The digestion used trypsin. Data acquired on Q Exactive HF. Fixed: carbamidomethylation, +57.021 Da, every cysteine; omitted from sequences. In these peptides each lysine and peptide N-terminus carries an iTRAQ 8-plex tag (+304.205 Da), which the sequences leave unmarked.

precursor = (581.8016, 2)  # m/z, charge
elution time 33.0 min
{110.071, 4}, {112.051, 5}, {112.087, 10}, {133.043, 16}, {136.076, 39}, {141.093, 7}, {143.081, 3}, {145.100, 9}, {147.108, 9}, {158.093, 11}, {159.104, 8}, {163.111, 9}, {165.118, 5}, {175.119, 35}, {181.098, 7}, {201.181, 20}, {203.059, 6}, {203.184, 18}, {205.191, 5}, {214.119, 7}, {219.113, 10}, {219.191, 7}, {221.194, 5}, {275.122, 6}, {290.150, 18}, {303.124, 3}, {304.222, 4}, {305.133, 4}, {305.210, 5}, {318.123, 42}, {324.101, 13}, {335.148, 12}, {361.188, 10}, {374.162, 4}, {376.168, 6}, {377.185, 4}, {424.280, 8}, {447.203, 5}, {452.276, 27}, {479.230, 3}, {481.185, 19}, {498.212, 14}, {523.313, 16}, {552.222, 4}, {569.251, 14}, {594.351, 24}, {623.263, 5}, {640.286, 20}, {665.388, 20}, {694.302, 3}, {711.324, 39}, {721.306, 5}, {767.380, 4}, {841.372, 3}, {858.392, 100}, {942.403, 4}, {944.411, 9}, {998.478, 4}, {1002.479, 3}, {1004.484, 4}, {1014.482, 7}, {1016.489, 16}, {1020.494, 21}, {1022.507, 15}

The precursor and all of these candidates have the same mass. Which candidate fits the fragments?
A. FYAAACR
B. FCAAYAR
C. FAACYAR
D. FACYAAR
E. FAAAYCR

Candidate E. Matches (b and y ions) = 4 for A, 3 for B, 7 for C, 5 for D and 10 for E.

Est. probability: 99%
Annotation:
112.087 → imm R-NH3
133.043 → imm C(cam)
136.076 → imm Y
143.081 → int AA
158.093 → y1-NH3
175.119 → y1
214.119 → int AAA
305.210 → cleaved tag
318.123 → y2-NH3
324.101 → int YC
335.148 → y2
424.280 → a1
452.276 → b1
481.185 → y3-NH3
498.212 → y3
523.313 → b2
552.222 → y4-NH3
569.251 → y4
594.351 → b3
623.263 → y5-NH3
640.286 → y5
665.388 → b4
694.302 → y6-NH3
711.324 → y6